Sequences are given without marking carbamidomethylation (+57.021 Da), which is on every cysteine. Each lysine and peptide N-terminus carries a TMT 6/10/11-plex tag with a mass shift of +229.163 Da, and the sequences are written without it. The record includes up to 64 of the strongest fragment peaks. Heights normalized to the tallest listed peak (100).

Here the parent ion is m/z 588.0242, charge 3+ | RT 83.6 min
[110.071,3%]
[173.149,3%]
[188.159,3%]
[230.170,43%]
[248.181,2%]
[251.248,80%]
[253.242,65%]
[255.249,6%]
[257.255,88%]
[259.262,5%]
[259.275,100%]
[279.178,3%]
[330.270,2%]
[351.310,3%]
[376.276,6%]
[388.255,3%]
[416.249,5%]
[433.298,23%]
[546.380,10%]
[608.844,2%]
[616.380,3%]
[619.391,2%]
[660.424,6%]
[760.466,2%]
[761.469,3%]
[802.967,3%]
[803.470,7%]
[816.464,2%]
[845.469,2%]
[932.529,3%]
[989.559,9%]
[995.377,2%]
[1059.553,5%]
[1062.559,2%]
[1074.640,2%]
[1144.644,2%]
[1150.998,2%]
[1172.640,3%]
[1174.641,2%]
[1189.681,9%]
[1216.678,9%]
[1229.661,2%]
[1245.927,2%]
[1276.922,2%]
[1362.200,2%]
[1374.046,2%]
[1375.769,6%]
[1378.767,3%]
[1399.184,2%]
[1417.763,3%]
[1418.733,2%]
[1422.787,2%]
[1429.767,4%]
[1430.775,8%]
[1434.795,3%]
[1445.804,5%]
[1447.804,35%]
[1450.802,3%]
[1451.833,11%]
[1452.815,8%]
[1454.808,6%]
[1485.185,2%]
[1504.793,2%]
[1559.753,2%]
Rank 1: WKGGNTNIGK [90%]
Calculated mass: 1761.0506 Da
Matched intensity: 19%
Cleavages seen: 8 of 9
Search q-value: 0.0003
Order taken from the database: G4-N5
Explained peaks: intact tag (230.170) | y1 (376.276) | a1 (388.255) | b1 (416.249) | y2 (433.298) | y3 (546.380) | b7++ (608.844) | y4 (660.424) | y5 (761.469) | y7 (932.529) | y8 (989.559) | b7 (1216.678)

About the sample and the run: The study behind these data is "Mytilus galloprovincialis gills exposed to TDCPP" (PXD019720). Derived from Mytilus galloprovincialis. Conditions of this sample: run type: fraction series; material: gills; mixed conditions: control, solvent control (acetone) and TDCPP 10 µg/L at 7 and 28 days; extract: high pH reversed-phase peptide fraction; fraction: fraction 8. Proteolytic enzyme: trypsin. The mass spectrometer was LTQ Orbitrap Elite.